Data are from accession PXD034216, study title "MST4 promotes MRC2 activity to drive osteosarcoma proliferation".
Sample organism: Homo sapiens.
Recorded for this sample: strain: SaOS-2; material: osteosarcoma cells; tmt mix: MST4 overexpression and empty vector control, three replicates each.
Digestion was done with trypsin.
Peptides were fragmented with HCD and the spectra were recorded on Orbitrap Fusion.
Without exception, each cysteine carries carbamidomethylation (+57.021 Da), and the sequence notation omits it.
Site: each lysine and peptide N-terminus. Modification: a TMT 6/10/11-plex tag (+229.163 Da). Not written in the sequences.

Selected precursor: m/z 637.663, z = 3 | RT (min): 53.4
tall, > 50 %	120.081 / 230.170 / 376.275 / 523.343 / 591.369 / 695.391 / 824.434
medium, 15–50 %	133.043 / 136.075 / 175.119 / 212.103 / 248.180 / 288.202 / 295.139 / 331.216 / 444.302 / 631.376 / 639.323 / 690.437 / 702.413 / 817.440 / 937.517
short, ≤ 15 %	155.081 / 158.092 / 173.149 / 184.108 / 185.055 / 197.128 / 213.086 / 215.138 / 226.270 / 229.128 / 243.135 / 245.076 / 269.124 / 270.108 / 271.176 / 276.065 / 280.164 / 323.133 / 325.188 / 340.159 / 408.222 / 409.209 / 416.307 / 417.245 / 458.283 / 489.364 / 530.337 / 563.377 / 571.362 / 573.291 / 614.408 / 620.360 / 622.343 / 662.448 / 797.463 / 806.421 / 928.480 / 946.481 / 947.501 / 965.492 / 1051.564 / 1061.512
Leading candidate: TIFVCDEDATLELR (almost certain, 99%)
Mods: only the fixed ones; Molecular formula: C80[13C]4H136N19[15N]O28S; Theoretical neutral mass: 1909.9658 Da; Bond coverage: 12 of 13; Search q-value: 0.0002; Protein match: Glucosamine-6-phosphate deaminase 2 (GNPDA2, Q8TDQ7); Position in protein: 235-248; Taxon: Homo sapiens; Order taken from the database: T10-L11
Fragment assignments:
immonium F 120.081
immonium C(cam) 133.043
y1-NH3 158.092
y1 175.119
cleaved tag 230.170
y2-NH3 271.176
y2 288.202
b1 331.216
a2 416.307
y3 417.245
b2 444.302
a3 563.377
b3 591.369
y5 631.376
b4 690.437
y6 702.413
y7 817.440
y8-H2O 928.480
y8 946.481
b6 965.492
y9 1061.512